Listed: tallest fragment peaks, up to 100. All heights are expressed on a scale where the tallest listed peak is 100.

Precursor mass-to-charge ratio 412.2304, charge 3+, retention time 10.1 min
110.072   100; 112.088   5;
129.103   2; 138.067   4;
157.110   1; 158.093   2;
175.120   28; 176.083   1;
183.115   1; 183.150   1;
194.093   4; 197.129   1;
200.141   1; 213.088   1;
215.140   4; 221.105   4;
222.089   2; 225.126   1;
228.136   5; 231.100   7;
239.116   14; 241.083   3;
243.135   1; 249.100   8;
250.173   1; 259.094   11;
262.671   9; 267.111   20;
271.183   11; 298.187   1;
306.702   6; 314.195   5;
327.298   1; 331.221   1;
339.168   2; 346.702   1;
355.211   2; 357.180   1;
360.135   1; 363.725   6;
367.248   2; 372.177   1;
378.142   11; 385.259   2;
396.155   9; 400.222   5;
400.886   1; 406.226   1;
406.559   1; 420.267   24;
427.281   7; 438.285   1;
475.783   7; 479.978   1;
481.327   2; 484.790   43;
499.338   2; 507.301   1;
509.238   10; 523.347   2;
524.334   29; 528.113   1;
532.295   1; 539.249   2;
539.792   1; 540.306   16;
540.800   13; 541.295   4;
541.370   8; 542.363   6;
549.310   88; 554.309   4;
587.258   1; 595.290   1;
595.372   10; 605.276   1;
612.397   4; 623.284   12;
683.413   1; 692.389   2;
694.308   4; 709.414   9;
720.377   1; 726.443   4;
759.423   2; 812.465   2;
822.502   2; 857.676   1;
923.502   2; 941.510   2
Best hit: HEELNAPIRR - 0.99
Theoretical neutral mass: 1233.6578 Da; Precursor error: +9.3 ppm; Intensity explained: 86%; Bonds covered: 8 of 9; Protein: Splicing factor C9orf78 (C9orf78, Q9NZ63); Observed mass: 1233.669 Da; Residues whose order the peaks leave open: P7-I8
Peaks accounted for: 110.072 = imm(H), 549.310 = y9++, 484.790 = y8++, 524.334 = y4-NH3, 175.120 = y1, 420.267 = y7++, 267.111 = b2, 540.306 = y9-H2O++, 239.116 = a2, 540.800 = y9-NH3++, 623.284 = b5, 259.094 = internal-EE, 271.183 = y4++, 378.142 = b3-H2O, 595.372 = y5-NH3, 509.238 = b4, 262.671 = y4-NH3++, 709.414 = y6-NH3, 396.155 = b3, 249.100 = b2-H2O, 475.783 = y8-H2O++, 231.100 = internal-EE-CO, 427.281 = y3-NH3, 306.702 = y5++, 363.725 = y6++, 314.195 = y2-NH3, 228.136 = internal-LN, 112.088 = imm(R-NH3), 215.140 = internal-EL-CO, 726.443 = y6, 612.397 = y5, 241.083 = internal-EE-H2O, 822.502 = y7-NH3, 367.248 = internal-PIR, 339.168 = internal-ELN-H2O, 158.093 = y1-NH3, 355.211 = y6-NH3++, 523.347 = y4-H2O, 331.221 = y2, 605.276 = b5-H2O, 406.559 = p-H2O+++ isotope, 372.177 = internal-EEL, 406.226 = p-H2O+++, 438.285 = internal-APIR, 225.126 = internal-EL-H2O, 298.187 = y5-NH3++, 595.290 = a5, 357.180 = internal-ELN, 243.135 = internal-EL, 157.110 = y1-H2O, 200.141 = internal-LN-CO

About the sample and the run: The origin of the sample is Homo sapiens. Acquired with HCD fragmentation.